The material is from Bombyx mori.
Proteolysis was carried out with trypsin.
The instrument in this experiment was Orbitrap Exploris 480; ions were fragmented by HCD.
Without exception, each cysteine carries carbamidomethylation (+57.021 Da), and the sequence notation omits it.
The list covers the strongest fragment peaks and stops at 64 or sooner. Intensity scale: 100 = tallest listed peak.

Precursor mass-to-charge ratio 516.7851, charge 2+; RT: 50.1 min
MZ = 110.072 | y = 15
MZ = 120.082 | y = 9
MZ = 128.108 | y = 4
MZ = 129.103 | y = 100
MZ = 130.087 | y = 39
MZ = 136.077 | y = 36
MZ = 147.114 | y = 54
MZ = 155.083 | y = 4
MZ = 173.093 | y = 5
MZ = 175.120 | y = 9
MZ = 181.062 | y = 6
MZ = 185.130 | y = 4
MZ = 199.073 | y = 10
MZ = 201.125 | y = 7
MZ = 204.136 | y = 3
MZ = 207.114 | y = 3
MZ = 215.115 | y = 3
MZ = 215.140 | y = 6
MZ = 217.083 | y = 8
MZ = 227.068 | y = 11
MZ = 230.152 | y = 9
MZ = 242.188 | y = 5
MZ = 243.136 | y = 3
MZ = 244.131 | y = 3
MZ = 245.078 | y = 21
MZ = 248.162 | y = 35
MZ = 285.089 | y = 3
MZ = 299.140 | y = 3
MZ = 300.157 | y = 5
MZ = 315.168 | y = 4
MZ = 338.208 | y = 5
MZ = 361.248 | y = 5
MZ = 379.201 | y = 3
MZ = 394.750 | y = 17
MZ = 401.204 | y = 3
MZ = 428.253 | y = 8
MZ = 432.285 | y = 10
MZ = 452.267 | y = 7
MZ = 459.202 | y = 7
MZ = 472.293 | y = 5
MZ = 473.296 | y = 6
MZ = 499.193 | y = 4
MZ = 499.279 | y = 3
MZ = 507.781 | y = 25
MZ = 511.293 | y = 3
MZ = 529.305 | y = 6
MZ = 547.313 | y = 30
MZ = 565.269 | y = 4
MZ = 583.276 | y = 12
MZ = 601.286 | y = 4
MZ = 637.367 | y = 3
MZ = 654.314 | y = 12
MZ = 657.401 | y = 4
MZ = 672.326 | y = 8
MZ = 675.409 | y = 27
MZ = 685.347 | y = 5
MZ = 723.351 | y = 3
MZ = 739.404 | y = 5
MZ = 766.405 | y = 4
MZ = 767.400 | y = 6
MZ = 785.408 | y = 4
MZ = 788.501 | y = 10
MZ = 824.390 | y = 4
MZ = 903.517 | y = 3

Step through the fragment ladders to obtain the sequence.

The precursor, m/z 516.7851 with charge state 2+, has neutral mass 1031.556 Da.

y series, read from the C-terminus, beginning at water plus a proton (19.018):
y1 147.114: +128.096 = K
y2 248.162: +101.048 = T
y3 361.248: +113.086 = L/I
y4 432.285: +71.037 = A
y5 547.313: +115.028 = D
y6 675.409: +128.096 = K
y8 903.517: +228.108 = possibly D + L/I, or E + V, or M + P (order not shown)
Delta (MH+ - last y): 129.05 = E

b ladder from the N-terminus, baseline proton = 1.007:
b2 245.078: +244.071 = possibly D + E, or M(+15.99) + P (order not shown)
b? 601.286: +356.208 = a stretch that the mass alone does not identify
b? 672.326: +71.040 = A
b? 785.408: +113.082 = L/I
Last b ion to MH+ minus water: 229.14 = possibly K + T (order not shown)

The complement of y 903.517 lies 115.02 from b 245.078: D
The complement of y 675.409 lies 113.08 from b 245.078: L/I

Result: EDLKDALTK, 1031.550 Da (calculated). The ladders do not distinguish L from I.

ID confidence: firm, 99%
Peak assignments:
129.103,y1-H2O+
130.087,y1-NH3+
147.114,y1+
185.130,internal AL
215.140,internal LT
217.083,a2+
227.068,b2-H2O+
230.152,y2-H2O+
242.188,internal LK
244.131,internal KD
245.078,b2+
248.162,y2+
300.157,internal DAL
315.168,internal KDA
338.208,y6++
361.248,y3+
394.750,y7++
401.204,internal DALT
428.253,internal LKDA
432.285,y4+
452.267,y8++
507.781,p-H2O++
529.305,y5-H2O+
547.313,y5+
583.276,b5-H2O+
601.286,b5+
654.314,b6-H2O+
657.401,y6-H2O+
672.326,b6+
675.409,y6+
767.400,b7-H2O+
785.408,b7+
903.517,y8+